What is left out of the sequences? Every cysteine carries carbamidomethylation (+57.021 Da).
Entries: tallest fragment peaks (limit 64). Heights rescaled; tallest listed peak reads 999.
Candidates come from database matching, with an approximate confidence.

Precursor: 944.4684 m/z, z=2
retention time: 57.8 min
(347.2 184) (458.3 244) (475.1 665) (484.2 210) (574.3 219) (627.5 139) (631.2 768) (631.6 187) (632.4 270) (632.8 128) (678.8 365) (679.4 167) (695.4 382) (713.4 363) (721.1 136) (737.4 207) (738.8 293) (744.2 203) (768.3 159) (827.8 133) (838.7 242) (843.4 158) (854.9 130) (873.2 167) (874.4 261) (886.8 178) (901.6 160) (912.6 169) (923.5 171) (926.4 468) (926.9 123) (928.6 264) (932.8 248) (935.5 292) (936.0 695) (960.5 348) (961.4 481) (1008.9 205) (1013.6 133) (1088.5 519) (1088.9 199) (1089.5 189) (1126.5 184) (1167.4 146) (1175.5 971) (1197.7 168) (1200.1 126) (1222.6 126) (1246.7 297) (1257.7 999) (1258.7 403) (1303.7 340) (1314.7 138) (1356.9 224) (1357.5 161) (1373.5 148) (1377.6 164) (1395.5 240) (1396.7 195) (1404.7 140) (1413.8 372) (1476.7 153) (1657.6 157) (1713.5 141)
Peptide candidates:
1) IVEAATGASQSELGVQDGR (0.99)
Mods: none; Chemical formula: C77H130N24O31; Precursor error: -5.9 ppm; From protein: HIT domain-containing protein (AB1Y20_007892, A0AB34ITG2)
Peak assignments: y3 (347.2), y4-NH3 (458.3), y4 (475.1), b5 (484.2), y5 (574.3), y6 (631.2), b8-H2O (695.4), b8 (713.4), y7 (744.2), y17(2+) (838.7), y8 (873.2), b10 (928.6), precursor-H2O(2+) (935.5), y9 (960.5), y10 (1088.5), b12-H2O (1126.5), y11 (1175.5), y12 (1246.7), b13 (1257.7), b13 13C (1258.7), y13 (1303.7), b14 (1314.7), y14 (1404.7), b15 (1413.8)

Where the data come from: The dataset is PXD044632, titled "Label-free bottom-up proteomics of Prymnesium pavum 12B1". The sample was obtained from Prymnesium parvum. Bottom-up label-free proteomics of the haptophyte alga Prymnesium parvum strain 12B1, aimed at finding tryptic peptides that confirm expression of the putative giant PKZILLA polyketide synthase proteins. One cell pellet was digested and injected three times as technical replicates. Experimental condition: strain: 12B1; material: lyophilized cell pellet; extract: tryptic peptides (urea/SDS lysate). Protease used: trypsin. Fragment spectra were generated by CID and measured on Orbitrap Fusion. The fragment scans are low resolution (about ±0.5 m/z).